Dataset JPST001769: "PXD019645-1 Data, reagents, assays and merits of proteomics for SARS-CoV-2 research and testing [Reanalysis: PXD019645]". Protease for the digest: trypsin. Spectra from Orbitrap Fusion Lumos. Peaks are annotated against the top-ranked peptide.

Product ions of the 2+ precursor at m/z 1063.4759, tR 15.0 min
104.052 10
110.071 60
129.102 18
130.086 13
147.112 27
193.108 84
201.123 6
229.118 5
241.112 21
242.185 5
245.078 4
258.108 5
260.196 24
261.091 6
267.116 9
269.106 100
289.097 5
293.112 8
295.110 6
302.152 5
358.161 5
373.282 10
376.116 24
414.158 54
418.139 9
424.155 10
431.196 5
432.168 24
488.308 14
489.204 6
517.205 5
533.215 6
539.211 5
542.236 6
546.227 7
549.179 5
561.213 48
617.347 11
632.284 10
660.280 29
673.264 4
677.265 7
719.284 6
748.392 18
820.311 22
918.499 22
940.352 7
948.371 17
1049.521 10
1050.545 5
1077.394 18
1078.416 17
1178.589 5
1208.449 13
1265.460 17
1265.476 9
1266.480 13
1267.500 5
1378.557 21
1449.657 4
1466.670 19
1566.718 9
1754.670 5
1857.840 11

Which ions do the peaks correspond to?
147.112 (y1), 260.196 (y2), 373.282 (y3), 488.308 (y4), 617.347 (y5), 748.392 (y6), 918.499 (y8), 1049.521 (y9), 1178.589 (y10), 1466.670 (y12), 1857.840 (y15), 269.106 (b2), 432.168 (b3), 561.213 (b4), 660.280 (b5), 820.311 (b6), 948.371 (b7), 539.211 (b8++), 1208.449 (b9), 1265.476 (b10), 1378.557 (b11), 129.102 (y1-H2O), 130.086 (y1-NH3), 242.185 (y2-H2O), 1449.657 (y12-NH3), 414.158 (b3-H2O), 241.112 (a2), 533.215 (a4), 632.284 (a5), 201.123 (internal EV-CO), 229.118 (internal EV), 245.078 (internal ED), 258.108 (internal QE), 261.091 (internal EM), 267.116 (internal MY-CO), 289.097 (internal C[+57.0215]Q), 293.112 (internal YE), 295.110 (internal MY), 302.152 (internal MGL), 358.161 (internal EDL), 376.116 (internal MED), 418.139 (internal C[+57.0215]QE), 424.155 (internal MYE), 431.196 (internal EMGL), 489.204 (internal LMED), 517.205 (internal EVC[+57.0215]Q), 549.179 (internal C[+57.0215]QEM), 104.052 (imm. M), 110.071 (imm. H), 1266.480 (b10 13C)

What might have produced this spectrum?
HMYEVC[+57.0215]QEMGLMEDLLK
Confidence in the match: 99%
Also possible: -

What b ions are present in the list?
b2, b3, b4, b5, b6, b7, b8, b9, b10 and b11.

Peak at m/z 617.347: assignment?
m/z 617.347 is assigned as y5, that is, the last 5 residues (EDLLK), charge 1+.

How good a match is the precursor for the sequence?
Computed m/z 1063.4749, giving +0.9 ppm error.

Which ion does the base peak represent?
That's b2 at m/z 269.106, in other words the first 2 residues (HM), charge 1+.